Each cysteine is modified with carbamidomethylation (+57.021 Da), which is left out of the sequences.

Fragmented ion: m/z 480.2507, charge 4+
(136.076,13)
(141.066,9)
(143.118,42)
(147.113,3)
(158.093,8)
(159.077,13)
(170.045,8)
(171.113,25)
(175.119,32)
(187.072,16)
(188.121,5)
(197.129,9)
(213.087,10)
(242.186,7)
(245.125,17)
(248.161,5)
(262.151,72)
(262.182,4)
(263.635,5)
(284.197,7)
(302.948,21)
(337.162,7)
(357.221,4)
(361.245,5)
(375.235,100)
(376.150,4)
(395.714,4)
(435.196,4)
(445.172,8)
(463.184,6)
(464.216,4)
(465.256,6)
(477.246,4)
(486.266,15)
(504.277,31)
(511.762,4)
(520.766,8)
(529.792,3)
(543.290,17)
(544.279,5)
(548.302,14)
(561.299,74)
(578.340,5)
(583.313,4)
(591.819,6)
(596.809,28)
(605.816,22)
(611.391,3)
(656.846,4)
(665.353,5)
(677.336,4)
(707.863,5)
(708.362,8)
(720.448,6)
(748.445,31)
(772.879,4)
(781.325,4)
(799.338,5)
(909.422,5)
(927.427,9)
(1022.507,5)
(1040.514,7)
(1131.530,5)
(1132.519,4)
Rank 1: AVIKAQHPDYSFGELSR, probability 0.99
PTMs: none | Theoretical neutral mass: 1916.9745 Da | Precursor mass error: -0.4 ppm | Share of listed intensity explained: 76% | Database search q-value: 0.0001 | Order taken from the database: A1-V2, K4-Q6, P8-S11
Assigned peaks: 136.076 = immonium Y, 143.118 = a2, 158.093 = y1-NH3, 159.077 = int(GE-CO), 171.113 = b2, 175.119 = y1, 187.072 = int(GE), 188.121 = y3++, 213.087 = int(PD), 242.186 = int(IK), 245.125 = y2-NH3, 262.151 = y2, 284.197 = b3, 337.162 = int(AQH), 357.221 = y3-H2O, 375.235 = y3, 376.150 = int(PDY), 463.184 = int(PDYS), 465.256 = int(KAQH), 486.266 = y4-H2O, 504.277 = y4, 543.290 = y5-H2O, 561.299 = y5, 596.809 = b11-H2O++, 605.816 = b11++, 611.391 = b6, 707.863 = b13++, 708.362 = y6, 720.448 = a7, 748.445 = b7

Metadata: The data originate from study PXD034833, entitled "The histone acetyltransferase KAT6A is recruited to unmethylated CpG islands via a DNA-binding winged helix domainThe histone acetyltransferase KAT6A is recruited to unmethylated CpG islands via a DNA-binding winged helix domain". The sample comes from Homo sapiens. Proteins were proteolysed with trypsin. Run on Q Exactive HF, fragmented with HCD.